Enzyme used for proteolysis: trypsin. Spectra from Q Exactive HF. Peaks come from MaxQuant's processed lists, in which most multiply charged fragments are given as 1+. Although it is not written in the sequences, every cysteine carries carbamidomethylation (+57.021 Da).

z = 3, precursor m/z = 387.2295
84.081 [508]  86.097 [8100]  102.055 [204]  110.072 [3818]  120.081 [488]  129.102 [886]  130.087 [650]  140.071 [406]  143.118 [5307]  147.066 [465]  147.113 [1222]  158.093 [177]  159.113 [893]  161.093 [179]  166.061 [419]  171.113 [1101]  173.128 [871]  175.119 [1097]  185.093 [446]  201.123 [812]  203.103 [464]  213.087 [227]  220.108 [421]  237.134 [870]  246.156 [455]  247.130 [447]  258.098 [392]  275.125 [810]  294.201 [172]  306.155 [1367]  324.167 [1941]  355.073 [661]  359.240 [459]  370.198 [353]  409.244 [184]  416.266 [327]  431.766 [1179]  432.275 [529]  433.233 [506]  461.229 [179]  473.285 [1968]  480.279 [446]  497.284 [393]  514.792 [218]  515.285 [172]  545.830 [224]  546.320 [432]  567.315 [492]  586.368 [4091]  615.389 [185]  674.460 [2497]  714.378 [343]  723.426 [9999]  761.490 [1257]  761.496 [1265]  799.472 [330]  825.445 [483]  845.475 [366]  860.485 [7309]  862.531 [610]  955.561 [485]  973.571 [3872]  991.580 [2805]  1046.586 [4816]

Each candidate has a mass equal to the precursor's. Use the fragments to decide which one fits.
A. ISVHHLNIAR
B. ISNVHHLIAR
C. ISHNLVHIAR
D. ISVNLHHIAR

ISVHHLNIAR, labeled A. A count of matched b and y ions gives 10 for A, 6 for B, 6 for C and 7 for D.

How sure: almost certain
What each peak is: {"y6": 723.426, "imm. L/I": 86.097, "y7": 860.485, "y9": 1046.586, "y5": 586.368, "imm. H": 110.072, "y4": 473.285, "SVH internal": 324.167, "SVH-H2O internal": 306.155, "y1": 175.119, "a2": 173.128, "VH internal": 237.134, "b2": 201.123, "HH internal": 275.125, "y3": 359.240, "y2": 246.156, "HH-CO internal": 247.130, "y8 2+": 480.279, "y9-H2O 2+": 514.792, "y1-NH3": 158.093, "y9-NH3 2+": 515.285}